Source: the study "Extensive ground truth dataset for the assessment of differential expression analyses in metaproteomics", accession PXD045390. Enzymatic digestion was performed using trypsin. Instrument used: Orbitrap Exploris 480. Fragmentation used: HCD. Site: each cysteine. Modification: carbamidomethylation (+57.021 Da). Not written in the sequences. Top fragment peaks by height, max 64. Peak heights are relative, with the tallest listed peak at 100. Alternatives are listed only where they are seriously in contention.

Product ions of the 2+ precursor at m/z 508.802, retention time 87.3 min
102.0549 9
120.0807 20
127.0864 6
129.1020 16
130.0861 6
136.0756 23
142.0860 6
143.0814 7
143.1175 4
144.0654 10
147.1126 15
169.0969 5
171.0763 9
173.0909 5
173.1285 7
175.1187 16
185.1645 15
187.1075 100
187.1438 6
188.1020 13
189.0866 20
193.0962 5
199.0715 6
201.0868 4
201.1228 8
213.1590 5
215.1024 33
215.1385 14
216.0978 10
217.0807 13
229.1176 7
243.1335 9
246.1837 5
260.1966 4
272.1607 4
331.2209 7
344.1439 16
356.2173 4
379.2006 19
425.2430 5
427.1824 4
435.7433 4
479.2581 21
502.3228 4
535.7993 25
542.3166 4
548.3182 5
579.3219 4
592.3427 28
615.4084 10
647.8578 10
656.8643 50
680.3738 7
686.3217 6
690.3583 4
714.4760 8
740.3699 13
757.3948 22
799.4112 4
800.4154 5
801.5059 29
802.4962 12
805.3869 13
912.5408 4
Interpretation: NTSVLELIK (0.99)
Modified residues: none | Molecular formula: C45H81N11O15 | Calculated monoisotopic mass: 1015.5914 Da | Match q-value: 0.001 | Observed mass: 1015.589 Da
Fragment ions: 102.0549 is imm. E, 129.1020 is y1-18, 130.0861 is y1-17, 147.1126 is y1, 188.1020 is a2, 199.0715 is b2-17, 216.0978 is b2, 260.1966 is y2, 502.3228 is y4, 615.4084 is y5, 714.4760 is y6, 801.5059 is y7